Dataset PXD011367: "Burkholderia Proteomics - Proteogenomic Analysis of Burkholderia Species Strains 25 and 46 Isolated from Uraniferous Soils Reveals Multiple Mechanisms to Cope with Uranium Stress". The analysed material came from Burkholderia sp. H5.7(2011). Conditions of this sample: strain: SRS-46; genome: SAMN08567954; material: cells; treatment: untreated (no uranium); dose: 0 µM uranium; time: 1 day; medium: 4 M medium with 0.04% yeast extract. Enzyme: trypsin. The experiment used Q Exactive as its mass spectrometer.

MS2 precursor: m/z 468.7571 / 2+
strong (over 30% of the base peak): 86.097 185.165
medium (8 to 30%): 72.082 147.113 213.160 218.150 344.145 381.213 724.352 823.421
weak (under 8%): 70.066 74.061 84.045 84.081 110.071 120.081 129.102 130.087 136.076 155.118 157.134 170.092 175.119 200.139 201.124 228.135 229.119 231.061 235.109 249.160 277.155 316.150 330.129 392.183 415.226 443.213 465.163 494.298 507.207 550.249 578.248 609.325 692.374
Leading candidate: LVDDIYAK 0.99
Mods: none | Formula: C43H69N9O14 | Calculated mass: 935.4964 Da | Precursor mass error: +3.5 ppm | Matched intensity: 91% | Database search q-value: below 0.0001 | Neutral mass: 935.500 Da | Order taken from the database: none
Peaks accounted for:
- 72.082: imm(V)
- 84.081: imm(K-NH3)
- 86.097: imm(L/I)
- 129.102: y(1)-H2O
- 130.087: y(1)-NH3
- 136.076: imm(Y)
- 147.113: y(1)
- 185.165: a(2)
- 200.139: y(2)-H2O
- 201.124: y(2)-NH3
- 213.160: b(2)
- 218.150: y(2)
- 229.119: int(DI)
- 231.061: int(DD)
- 235.109: int(YA)
- 249.160: int(IY-CO)
- 277.155: int(IY)
- 330.129: int(VDD)
- 344.145: int(DDI)
- 381.213: y(3)
- 392.183: int(DIY)
- 443.213: b(4)
- 494.298: y(4)
- 507.207: int(DDIY)
- 609.325: y(5)
- 724.352: y(6)
- 823.421: y(7)